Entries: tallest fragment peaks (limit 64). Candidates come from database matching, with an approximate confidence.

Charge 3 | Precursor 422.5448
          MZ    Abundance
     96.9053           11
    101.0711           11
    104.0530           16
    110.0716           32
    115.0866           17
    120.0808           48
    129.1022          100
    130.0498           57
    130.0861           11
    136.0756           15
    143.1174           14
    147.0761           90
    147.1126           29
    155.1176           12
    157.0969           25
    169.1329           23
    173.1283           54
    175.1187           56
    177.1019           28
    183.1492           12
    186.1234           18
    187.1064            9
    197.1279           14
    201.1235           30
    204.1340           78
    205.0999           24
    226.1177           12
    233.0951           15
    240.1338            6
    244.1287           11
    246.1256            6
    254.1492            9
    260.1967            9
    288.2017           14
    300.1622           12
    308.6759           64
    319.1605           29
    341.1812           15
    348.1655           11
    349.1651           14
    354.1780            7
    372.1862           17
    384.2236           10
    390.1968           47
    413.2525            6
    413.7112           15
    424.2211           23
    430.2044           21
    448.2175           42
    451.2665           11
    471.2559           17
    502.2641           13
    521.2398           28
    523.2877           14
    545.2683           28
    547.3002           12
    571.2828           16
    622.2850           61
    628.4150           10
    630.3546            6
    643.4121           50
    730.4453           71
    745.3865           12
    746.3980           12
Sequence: GFKDPVTMADGK
Posterior probability: 99%
Could also be: none
Molecular formula: C55H88N14O18S | Calculated mass: 1264.6122 Da | Intensity explained: 39% | Bonds covered: 8 of 11 | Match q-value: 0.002 | Order not shown by the fragments: G1-D4
Marked peaks: 147.1126 (y1), 204.1340 (y2), 319.1605 (y3), 390.1968 (y4), 521.2398 (y5), 622.2850 (y6), 448.2175 (b4), 545.2683 (b5), 745.3865 (b7), 129.1022 (y1-H2O), 130.0861 (y1-NH3), 186.1234 (y2-H2O), 187.1064 (y2-NH3), 372.1862 (y4-H2O), 430.2044 (b4-H2O), 177.1019 (a2), 341.1812 (int KDP), 104.0530 (imm(M)), 120.0808 (imm(F))

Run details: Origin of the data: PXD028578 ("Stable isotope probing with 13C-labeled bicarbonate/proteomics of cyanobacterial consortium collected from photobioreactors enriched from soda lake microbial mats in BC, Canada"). The sample was obtained from Phormidium sp. OSCR. Sample details: material: cell pellet; treatment: 13C-bicarbonate (2% 13C); setting: stirred photobioreactor, 16:8 h light:dark. Enzymatic digestion was performed using trypsin. Setup: Q Exactive, HCD.